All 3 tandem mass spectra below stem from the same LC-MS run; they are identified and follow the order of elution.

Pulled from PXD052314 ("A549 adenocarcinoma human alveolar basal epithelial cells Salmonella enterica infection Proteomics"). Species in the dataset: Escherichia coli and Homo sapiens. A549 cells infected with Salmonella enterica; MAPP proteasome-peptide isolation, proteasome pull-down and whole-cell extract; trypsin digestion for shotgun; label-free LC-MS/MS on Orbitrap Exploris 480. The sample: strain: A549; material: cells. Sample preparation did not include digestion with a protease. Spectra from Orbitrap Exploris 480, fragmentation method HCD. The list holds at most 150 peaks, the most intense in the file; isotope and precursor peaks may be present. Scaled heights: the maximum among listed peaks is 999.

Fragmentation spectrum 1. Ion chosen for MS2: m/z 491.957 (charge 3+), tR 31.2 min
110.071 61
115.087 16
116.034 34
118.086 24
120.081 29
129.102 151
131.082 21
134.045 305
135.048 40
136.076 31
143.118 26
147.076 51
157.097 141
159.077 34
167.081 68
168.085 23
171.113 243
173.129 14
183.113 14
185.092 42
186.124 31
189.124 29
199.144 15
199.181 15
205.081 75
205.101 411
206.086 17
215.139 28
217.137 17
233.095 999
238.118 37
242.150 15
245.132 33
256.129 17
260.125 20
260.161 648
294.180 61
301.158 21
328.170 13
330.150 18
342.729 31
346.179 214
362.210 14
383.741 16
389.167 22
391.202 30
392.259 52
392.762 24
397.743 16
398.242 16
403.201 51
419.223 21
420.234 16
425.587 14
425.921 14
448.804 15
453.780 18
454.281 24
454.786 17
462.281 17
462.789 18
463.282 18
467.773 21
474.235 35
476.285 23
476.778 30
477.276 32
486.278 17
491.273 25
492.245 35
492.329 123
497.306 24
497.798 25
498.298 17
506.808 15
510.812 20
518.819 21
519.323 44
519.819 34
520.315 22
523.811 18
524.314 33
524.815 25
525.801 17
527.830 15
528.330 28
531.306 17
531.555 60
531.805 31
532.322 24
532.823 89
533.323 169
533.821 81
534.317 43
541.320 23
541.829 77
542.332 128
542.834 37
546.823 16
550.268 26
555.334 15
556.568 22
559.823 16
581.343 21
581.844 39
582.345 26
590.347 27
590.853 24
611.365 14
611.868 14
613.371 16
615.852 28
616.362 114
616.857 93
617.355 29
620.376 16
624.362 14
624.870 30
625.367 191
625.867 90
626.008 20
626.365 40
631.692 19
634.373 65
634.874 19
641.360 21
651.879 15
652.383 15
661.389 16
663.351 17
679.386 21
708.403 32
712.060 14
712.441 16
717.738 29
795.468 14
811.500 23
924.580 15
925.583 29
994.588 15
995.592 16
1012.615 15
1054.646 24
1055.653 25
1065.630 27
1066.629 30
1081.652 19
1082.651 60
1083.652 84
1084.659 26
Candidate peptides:
#1 SLRGKAVVLMGKNT, 0.90
Assigned peaks: 419.223 is y4 | 550.268 is y5 | 663.351 is y6 | 542.332 is b5 | 613.371 is b6 | 712.441 is b7 | 811.500 is b8 | 924.580 is b9 | 1055.653 is b10 | 528.330 is b10++ | 183.113 is b2-H2O | 397.743 is b8-NH3++ | 454.281 is b9-NH3++ | 519.323 is b10-H2O++ | 519.819 is b10-NH3++ | 173.129 is a2 | 486.278 is precursor-NH3+++ | 398.242 is b8-NH3++ iso1 | 454.786 is b9-NH3++ iso1 | 520.315 is b10-NH3++ iso1

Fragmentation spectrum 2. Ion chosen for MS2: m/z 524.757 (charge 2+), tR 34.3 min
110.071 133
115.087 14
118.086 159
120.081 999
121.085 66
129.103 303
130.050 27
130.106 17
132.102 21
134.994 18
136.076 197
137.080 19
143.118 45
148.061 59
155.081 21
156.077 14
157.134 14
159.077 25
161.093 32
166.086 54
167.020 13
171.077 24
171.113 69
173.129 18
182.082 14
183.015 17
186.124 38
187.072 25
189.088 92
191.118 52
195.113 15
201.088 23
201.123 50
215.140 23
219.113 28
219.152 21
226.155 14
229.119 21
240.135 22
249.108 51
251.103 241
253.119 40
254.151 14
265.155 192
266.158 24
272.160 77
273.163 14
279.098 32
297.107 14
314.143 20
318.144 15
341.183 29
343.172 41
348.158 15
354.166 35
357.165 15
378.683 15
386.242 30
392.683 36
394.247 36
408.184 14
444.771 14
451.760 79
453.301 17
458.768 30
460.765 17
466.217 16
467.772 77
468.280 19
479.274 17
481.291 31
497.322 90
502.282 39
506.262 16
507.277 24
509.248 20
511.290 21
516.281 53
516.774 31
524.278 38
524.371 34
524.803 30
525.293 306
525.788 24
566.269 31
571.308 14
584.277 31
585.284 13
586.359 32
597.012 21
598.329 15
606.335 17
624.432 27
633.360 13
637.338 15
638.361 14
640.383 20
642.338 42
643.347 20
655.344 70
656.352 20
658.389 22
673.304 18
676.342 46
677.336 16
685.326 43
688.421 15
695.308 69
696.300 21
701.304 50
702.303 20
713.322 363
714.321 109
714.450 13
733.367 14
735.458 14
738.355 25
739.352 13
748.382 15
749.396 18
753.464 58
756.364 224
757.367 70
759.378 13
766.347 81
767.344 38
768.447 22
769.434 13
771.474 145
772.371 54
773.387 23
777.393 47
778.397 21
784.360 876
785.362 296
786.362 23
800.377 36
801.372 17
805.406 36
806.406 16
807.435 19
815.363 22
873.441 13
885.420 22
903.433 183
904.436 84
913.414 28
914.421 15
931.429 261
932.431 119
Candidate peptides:
#1 EGRPSGEAFV, 0.99
Assigned peaks: 118.086 is y1 | 265.155 is y2 | 187.072 is b2 | 343.172 is b3 | 584.277 is b6 | 713.322 is b7 | 357.165 is b7++ | 784.360 is b8 | 392.683 is b8++ | 931.429 is b9 | 466.217 is b9++ | 509.248 is b5-H2O | 566.269 is b6-H2O | 695.308 is b7-H2O | 696.300 is b7-NH3 | 348.158 is b7-H2O++ | 766.347 is b8-H2O | 913.414 is b9-H2O | 159.077 is a2 | 685.326 is a7 | 756.364 is a8 | 903.433 is a9 | 191.118 is internal-AF-CO | 201.088 is internal-EA | 219.113 is internal-AF | 120.081 is imm. F | 121.085 is imm. F iso1 | 266.158 is y2 iso1 | 585.284 is b6 iso1 | 714.321 is b7 iso1 | 757.367 is a8 iso1 | 767.344 is b8-H2O iso1 | 785.362 is b8 iso1 | 786.362 is b8 iso2 | 904.436 is a9 iso1 | 914.421 is b9-H2O iso1 | 932.431 is b9 iso1

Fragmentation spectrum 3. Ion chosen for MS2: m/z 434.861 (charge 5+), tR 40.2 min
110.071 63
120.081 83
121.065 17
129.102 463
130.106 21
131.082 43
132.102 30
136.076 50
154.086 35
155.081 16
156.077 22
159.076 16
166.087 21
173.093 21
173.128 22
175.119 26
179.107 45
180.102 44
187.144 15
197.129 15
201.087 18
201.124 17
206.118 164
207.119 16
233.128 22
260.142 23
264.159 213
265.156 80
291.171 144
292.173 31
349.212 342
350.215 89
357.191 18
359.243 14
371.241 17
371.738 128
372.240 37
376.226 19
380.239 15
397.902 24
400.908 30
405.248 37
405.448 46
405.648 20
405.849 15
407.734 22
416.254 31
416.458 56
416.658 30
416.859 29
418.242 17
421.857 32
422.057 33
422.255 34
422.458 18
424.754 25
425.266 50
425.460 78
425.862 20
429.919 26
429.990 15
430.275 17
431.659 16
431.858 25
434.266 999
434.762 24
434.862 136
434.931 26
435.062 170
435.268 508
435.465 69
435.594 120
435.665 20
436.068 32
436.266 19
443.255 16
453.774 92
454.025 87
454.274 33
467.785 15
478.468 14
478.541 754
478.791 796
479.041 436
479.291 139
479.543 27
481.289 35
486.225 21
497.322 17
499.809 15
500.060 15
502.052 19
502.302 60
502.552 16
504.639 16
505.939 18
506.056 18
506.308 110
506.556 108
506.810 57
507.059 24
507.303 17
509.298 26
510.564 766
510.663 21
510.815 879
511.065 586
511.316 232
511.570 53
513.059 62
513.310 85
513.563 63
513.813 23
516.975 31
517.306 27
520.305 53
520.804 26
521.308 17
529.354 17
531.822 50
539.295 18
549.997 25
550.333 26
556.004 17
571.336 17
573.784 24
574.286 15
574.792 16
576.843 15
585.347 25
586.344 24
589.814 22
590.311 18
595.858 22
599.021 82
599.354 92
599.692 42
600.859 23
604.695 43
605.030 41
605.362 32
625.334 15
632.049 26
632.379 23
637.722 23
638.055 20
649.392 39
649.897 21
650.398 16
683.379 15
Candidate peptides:
#1 MKVFVTRRIPAEGRVALAR, 0.90
Assigned peaks: 175.119 is y1 | 359.243 is y3 | 430.275 is y4 | 529.354 is y5 | 371.738 is y7++ | 291.171 is y8+++ | 520.305 is y10++ | 576.843 is y11++ | 637.722 is y17+++ | 260.142 is b2 | 604.695 is b16+++ | 434.862 is precursor^5 | 120.081 is imm. F | 372.240 is y7++ iso1 | 435.062 is precursor^5 iso1 | 520.804 is y10++ iso1 | 521.308 is y10++ iso2 | 605.030 is b16+++ iso1 | 605.362 is b16+++ iso2 | 638.055 is y17+++ iso1